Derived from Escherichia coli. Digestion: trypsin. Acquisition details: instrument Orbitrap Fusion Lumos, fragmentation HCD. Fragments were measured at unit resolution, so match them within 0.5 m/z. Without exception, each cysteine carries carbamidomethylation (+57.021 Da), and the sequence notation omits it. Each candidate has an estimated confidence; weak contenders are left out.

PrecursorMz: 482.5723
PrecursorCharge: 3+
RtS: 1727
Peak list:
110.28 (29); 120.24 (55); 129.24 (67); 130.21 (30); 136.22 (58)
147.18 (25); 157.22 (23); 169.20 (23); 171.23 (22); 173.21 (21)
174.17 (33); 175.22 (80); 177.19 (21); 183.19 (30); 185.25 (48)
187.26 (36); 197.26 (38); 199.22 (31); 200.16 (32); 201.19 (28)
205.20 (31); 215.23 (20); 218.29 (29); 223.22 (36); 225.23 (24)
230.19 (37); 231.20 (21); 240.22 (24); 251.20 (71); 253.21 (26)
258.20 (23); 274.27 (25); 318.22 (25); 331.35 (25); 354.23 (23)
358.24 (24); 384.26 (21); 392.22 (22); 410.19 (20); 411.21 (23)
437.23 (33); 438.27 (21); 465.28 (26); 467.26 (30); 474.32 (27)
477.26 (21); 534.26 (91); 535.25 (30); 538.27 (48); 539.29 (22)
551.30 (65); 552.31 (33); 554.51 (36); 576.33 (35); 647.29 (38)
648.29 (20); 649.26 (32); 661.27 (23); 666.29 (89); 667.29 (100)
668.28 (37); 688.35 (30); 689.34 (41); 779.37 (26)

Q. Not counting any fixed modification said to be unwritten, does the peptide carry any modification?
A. No, none.

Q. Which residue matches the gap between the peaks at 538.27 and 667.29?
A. A difference of 129.02 is observed; it matches glutamate (E), residue mass 129.04.

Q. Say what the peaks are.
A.
| m/z | ion |
|---|---|
| 136.22 | immonium Y |
| 175.22 | y1 |
| 223.22 | a2 |
| 251.20 | b2 |
| 274.27 | y2 |
| 437.23 | y3 |
| 467.26 | b4 |
| 538.27 | b5 |
| 539.29 | b5 M+1 |
| 551.30 | y4 |
| 666.29 | y5 |
| 667.29 | b6 |
| 668.28 | b6 M+1 |
| 779.37 | y6 |

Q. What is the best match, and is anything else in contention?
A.
  HLSEAEIDNYVR (0.99)